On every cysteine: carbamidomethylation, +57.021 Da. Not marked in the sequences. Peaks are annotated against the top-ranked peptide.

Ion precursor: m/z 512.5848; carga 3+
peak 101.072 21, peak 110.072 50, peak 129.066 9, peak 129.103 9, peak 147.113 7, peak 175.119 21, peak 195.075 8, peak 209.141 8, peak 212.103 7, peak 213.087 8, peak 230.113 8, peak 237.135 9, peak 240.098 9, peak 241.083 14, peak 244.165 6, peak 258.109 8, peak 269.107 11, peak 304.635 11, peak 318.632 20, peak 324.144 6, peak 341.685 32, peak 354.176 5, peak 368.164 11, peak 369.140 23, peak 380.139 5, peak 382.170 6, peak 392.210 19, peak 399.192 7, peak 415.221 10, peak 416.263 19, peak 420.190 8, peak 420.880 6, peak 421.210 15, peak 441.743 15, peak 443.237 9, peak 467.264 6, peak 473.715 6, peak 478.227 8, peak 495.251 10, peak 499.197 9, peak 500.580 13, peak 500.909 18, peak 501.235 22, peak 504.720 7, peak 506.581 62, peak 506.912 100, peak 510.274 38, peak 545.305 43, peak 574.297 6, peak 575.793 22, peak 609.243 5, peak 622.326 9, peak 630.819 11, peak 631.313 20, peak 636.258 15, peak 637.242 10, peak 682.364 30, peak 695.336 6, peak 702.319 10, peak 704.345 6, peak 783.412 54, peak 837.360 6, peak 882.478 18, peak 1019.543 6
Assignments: y_1 +R (175.119), y_3 +QI (416.263), y_4 +E (545.305), y_5 +H (682.364), y_5^2+ (341.685), y_6 +T (783.412), y_6^2+ (392.210), y_7 +V (882.478), y_7^2+ (441.743), y_8 +H (1019.543), y_8^2+ (510.274), y_9^2+ +M (575.793), y_11^2+ +EQ (704.345), b_2 +QE (258.109), y_10-H2O^2+ (630.819), y_10-NH3^2+ (631.313), y_11-H2O^2+ (695.336), b_2-H2O (240.098), b_2-NH3 (241.083), b_3-NH3 (369.140), b_4-H2O (499.197), b_5-H2O (636.258), b_5-NH3 (637.242), b_5-H2O^2+ (318.632), b_6-H2O^2+ (368.164), b_7-NH3 (837.360), a_1 (101.072), a_2 (230.113), precursor-H2O^3+ (506.581), precursor-NH3^3+ (506.912), int HV-CO (209.141), int HV (237.135), int MH (269.107), Imm-H (110.072)
Suggested sequence: QEQMHVTHEQIR - very high, 99%
Elemental formula: C63H102N22O21S | Precursor mass error: +1.0 ppm | Explained intensity: 74% | Organism: Homo sapiens

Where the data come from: The sample material stems from Homo sapiens. Sample conditions: run type: pooled QC; method: Q Exactive HF-X, label-free data-dependent acquisition, unfractionated. The protease used was trypsin. Precursors were fragmented using HCD.